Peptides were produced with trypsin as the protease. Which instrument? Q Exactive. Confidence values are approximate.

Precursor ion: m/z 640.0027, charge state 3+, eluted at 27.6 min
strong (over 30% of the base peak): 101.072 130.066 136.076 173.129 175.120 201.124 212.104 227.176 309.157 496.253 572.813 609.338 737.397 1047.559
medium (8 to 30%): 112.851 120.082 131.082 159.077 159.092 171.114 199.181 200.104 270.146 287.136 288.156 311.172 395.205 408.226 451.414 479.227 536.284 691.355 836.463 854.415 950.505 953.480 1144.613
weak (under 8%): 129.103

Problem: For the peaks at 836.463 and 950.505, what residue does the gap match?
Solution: The residue mass of asparagine (N) is 114.043, which matches the gap of 114.042.

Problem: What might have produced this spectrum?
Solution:
- SLSAQWTPPNVQLTGYR (confident, 99%)

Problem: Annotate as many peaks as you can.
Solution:
y(1) 175.120
y(3) 395.205
y(4) 496.253
y(5) 609.338
y(6) 737.397
y(7) 836.463
y(8) 950.505
y(9) 1047.559
y(10) 1144.613
y(10)^2 572.813
b(2) 201.124
b(3) 288.156
y(4)-17 479.227
b(3)-18 270.146
b(8)-17 854.415
a(2) 173.129
internal-SA-28 131.082
internal-SA 159.077
internal-AQ 200.104
internal-PN 212.104
internal-SAQ 287.136
internal-PPN 309.157
internal-PNV 311.172
internal-PPNV 408.226
internal-PPNVQ 536.284
immonium Q 101.072
immonium Y 136.076
immonium W 159.092

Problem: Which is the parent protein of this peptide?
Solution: Fibronectin (FN1, P02751), residues 1828 to 1844.